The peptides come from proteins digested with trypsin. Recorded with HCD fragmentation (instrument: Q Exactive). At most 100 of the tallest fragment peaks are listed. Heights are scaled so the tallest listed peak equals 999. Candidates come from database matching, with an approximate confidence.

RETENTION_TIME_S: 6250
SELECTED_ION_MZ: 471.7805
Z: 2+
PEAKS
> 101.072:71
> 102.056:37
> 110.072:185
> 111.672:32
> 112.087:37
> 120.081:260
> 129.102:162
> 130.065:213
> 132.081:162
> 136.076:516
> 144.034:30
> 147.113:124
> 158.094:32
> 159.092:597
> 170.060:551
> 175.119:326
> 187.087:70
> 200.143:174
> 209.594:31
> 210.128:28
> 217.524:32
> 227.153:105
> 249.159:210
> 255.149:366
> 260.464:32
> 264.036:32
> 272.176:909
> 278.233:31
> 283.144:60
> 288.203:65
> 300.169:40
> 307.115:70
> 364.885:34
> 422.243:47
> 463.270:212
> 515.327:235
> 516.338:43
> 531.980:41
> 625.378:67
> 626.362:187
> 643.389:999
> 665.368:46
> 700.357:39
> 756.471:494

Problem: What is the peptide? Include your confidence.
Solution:
* WIQNILR [near certain, 98%]

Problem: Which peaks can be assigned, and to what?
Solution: 175.119 -> y1, 288.203 -> y2, 515.327 -> y4, 643.389 -> y5, 756.471 -> y6, 300.169 -> b2, 158.094 -> y1-NH3, 626.362 -> y5-NH3, 272.176 -> a2, 463.270 -> precursor-NH3++, 101.072 -> immonium Q, 112.087 -> immonium R-NH3, 159.092 -> immonium W

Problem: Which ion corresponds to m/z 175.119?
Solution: The peak at m/z 175.119 is y1: the last residue (R), charge 1+.

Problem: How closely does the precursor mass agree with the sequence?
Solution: The calculated m/z is 471.7796, so the error is +1.9 ppm.